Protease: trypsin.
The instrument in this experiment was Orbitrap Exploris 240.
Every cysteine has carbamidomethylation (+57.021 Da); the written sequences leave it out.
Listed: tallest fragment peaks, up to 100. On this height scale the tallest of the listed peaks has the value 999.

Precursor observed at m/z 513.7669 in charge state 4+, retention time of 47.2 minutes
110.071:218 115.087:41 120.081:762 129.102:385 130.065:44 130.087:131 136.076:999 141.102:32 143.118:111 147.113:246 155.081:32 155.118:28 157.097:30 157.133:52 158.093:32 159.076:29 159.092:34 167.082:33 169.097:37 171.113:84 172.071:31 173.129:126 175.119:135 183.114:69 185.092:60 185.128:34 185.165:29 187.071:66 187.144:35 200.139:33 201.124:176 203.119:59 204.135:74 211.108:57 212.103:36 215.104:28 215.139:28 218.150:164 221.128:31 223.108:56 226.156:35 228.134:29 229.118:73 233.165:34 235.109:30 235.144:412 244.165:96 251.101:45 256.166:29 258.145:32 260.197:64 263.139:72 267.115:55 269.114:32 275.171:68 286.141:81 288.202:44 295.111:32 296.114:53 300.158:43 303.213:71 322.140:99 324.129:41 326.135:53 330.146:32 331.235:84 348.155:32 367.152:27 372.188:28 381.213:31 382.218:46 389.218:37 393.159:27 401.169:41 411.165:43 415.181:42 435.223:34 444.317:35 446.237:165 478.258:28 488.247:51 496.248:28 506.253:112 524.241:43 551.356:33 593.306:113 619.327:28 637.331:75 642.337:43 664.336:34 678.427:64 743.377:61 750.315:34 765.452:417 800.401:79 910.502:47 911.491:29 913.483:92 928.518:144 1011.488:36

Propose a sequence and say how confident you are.
GEHSILYLKPSYAFGNAGK
How sure: high

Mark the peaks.
- y1, 147.113
- y2, 204.135
- y3, 275.171
- y4, 389.218
- y5, 446.237
- y6, 593.306
- y7, 664.336
- y10, 1011.488
- y10++, 506.253
- b2, 187.071
- b3, 324.129
- b4, 411.165
- b5, 524.241
- b6, 637.331
- b7, 800.401
- b8, 913.483
- y1-H2O, 129.102
- y1-NH3, 130.087
- y3-NH3, 258.145
- y4-NH3, 372.188
- b4-H2O, 393.159
- b6-H2O, 619.327
- a2, 159.076
- PS-CO internal, 157.097
- PS-H2O internal, 167.082
- GN internal, 172.071
- SI-CO internal, 173.129
- SI-H2O internal, 183.114
- PS internal, 185.092
- SI internal, 201.124
- SY-CO internal, 223.108
- KP internal, 226.156
- YA internal, 235.109
- SY internal, 251.101
- SYA internal, 322.140
- PSY-H2O internal, 330.146
- PSY internal, 348.155
- imm. H, 110.071
- imm. F, 120.081
- imm. Y, 136.076
Another precursor seems to contribute: VYSYALALK/2 at m/z 514.29, with y2 260.197, b2 263.139, y3 331.235, y4 444.317, y7 765.452, y8 928.518